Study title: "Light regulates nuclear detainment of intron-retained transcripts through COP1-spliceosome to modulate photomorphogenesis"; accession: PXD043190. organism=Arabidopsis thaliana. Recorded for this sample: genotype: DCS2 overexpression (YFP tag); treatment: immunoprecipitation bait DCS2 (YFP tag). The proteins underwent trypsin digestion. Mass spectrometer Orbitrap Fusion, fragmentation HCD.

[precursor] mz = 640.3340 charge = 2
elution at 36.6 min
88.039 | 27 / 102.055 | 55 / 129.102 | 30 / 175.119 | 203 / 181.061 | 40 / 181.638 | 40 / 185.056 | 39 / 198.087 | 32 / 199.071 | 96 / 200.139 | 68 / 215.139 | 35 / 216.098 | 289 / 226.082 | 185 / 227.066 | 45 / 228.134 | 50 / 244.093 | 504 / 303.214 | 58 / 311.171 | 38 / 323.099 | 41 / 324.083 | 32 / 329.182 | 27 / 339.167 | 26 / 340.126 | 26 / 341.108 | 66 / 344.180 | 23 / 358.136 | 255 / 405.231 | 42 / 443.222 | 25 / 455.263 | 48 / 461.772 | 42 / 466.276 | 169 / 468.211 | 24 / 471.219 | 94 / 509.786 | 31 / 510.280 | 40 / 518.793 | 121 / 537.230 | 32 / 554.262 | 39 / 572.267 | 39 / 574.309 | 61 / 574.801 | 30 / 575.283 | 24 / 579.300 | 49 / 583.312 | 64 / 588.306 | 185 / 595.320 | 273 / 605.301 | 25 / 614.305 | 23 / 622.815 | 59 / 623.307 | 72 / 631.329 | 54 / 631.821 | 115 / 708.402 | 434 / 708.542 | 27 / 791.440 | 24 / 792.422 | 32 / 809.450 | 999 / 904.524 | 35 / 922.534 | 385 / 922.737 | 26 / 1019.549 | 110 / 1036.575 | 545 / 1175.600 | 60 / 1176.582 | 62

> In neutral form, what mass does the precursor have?
Multiplying (m/z − 1.00728) by 2 gives a neutral mass of 1278.653 Da.

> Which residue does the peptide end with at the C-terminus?
Arginine [R].

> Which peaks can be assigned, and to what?
| m/z | ion |
|---|---|
| 809.450 | y_6 |
| 1036.575 | y_8 |
| 244.093 | b_2 |
| 708.402 | y_5 |
| 922.534 | y_7 |
| 216.098 | a_2 |
| 595.320 | y_4 |
| 358.136 | b_3 |
| 175.119 | y_1 |
| 226.082 | b_2-18 |
| 466.276 | y_3 |
| 518.793 | y_8^2+ |
| 631.821 | precursor-17^2+ |
| 1019.549 | y_8-17 |
| 471.219 | b_4 |
| 200.139 | internal NL-28 |
| 341.108 | b_3-17 |
| 583.312 | y_9^2+ |
| 574.309 | y_9-18^2+ |
| 303.214 | y_2 |
| 102.055 | imm(E) |
| 631.329 | precursor-18^2+ |
| 228.134 | internal NL |
| 227.066 | b_2-17 |
| 405.231 | y_6^2+ |
| 461.772 | y_7^2+ |
| 510.280 | y_8-17^2+ |
| 572.267 | b_5 |
| 311.171 | internal NLT-18 |
| 904.524 | y_7-18 |
| 215.139 | internal LT |
| 792.422 | y_6-17 |
| 509.786 | y_8-18^2+ |
| 574.801 | y_9-17^2+ |
| 329.182 | internal NLT |
| 340.126 | b_3-18 |
| 443.222 | a_4 |
| 791.440 | y_6-18 |
| 344.180 | internal TLE |

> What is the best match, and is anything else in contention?
NENLTLEYKR (prob. 99%)

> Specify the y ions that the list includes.
y1, y2, y3, y4, y5, y6, y7, y8 and y9.

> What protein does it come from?
Cysteine proteinase inhibitor 1 (CYS1, Q945Q1), residues 39 to 48; the same sequence is also encoded elsewhere (other genes: 2).